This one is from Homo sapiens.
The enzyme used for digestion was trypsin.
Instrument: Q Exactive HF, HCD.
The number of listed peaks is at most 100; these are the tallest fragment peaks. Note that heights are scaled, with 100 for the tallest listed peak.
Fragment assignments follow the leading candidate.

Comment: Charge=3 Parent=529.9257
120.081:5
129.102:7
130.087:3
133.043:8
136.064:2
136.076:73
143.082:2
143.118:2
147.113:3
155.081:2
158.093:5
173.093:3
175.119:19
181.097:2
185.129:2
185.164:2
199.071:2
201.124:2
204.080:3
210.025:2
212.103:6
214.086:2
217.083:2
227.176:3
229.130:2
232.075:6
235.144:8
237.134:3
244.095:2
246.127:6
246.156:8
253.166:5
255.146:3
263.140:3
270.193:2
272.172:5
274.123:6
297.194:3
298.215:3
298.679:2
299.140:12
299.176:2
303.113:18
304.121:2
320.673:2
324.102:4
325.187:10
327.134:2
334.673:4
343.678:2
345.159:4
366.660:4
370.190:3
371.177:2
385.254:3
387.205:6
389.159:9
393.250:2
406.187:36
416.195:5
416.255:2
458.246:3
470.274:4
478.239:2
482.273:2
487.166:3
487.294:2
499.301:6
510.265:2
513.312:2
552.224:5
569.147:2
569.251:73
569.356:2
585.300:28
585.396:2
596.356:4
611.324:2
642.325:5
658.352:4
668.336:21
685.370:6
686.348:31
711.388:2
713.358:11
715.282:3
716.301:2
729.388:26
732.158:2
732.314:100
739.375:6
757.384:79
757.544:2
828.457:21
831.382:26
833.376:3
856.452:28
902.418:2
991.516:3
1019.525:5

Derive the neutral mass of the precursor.
Neutral mass = 3 × (m/z − 1.00728) = 1586.755 Da.

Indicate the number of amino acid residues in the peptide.
Length: 13 residues.

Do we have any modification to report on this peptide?
Modified: yes (carbamidomethylation on C11).

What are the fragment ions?
y(1) +R (175.119), y(2) +A (246.156), y(3) +C[+57.0215] (406.187), y(4) +Y (569.251), y(5) +Y (732.314), y(5)^2+ (366.660), y(6) +V (831.382), y(6)^2+ (416.195), y(7) +A (902.418), b(2) +LR (270.193), b(4) +AE (470.274), b(5) +D (585.300), b(6) +T (686.348), b(6)^2+ (343.678), b(7) +A (757.384), b(8) +V (856.452), b(9) +Y (1019.525), b(9)^2+ (510.265), y(1)-17 (158.093), y(2)-17 (229.130), y(3)-17 (389.159), y(4)-17 (552.224), y(5)-17 (715.282), b(2)-17 (253.166), b(6)-18 (668.336), b(6)-18^2+ (334.673), b(7)-18 (739.375), b(7)-18^2+ (370.190), a(6) (658.352), a(7) (729.388), a(8) (828.457), a(9) (991.516), int TA-18 (155.081), int TA (173.093), int DT-18 (199.071), int C[+57.0215]A-28 (204.080), int DT (217.083), int C[+57.0215]A (232.075), int VY-28 (235.144), int VY (263.140), int YY-28 (299.140), int YC[+57.0215] (324.102), int YY (327.134), int YYC[+57.0215] (487.166), immonium C(cam) (133.043), immonium Y (136.076)

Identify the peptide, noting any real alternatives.
LRAEDTAVYYC[+57.0215]AR
Match probability: 99%
Other possibilities: -

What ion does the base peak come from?
The peak at m/z 732.314 is assigned to y(5), which represents the last 5 residues (YYCAR), charge 1+.

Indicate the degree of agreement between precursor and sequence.
The theoretical m/z is 529.9243, which gives an error of +2.6 ppm.

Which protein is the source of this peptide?
Immunoglobulin heavy variable 3-30-3 (IGHV3-30-3, P0DP02), residues 105 to 117 (not unique: other genes encoding it, 9).